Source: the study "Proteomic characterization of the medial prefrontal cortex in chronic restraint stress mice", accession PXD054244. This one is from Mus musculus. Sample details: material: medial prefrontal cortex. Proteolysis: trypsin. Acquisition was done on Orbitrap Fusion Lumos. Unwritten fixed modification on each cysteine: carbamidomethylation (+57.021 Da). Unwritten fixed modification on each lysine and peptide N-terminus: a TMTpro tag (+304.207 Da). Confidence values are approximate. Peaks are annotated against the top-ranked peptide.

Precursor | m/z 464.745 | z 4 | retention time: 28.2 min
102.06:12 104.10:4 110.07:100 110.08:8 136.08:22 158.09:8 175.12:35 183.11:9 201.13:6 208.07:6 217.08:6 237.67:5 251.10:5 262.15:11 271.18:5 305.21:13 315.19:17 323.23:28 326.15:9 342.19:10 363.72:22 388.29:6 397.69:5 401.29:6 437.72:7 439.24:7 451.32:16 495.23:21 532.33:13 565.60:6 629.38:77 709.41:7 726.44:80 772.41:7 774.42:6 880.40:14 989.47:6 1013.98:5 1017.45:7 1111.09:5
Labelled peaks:
  175.12 y1
  401.29 y3
  532.33 y4
  629.38 y5
  315.19 y5²⁺
  726.44 y6
  363.72 y6²⁺
  158.09 y1-NH3
  271.18 y2-NH3
  709.41 y6-NH3
  217.08 internal SE
  326.15 internal PPM
  342.19 internal PMI
  439.24 internal PPMI
  102.06 imm E
  110.07 imm H
  305.21 tag ion
First choice: LDEDSEHPPMILR
Match confidence: 0.90
Competing matches: n/a
Modifications: only the fixed ones | Formula: C74[13C]7H131N19[15N]2O26S | Theoretical neutral mass: 1854.9470 Da | Intensity explained: 67% | Backbone bonds with an ion: 5 of 12 | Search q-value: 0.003 | From protein: WD repeat domain phosphoinositide-interacting protein 2 (Wipi2, Q80W47) | Residues: 431-443 | Taxon: Mus musculus | Neutral mass: 1854.951 Da | Residues whose order the peaks leave open: L1-H7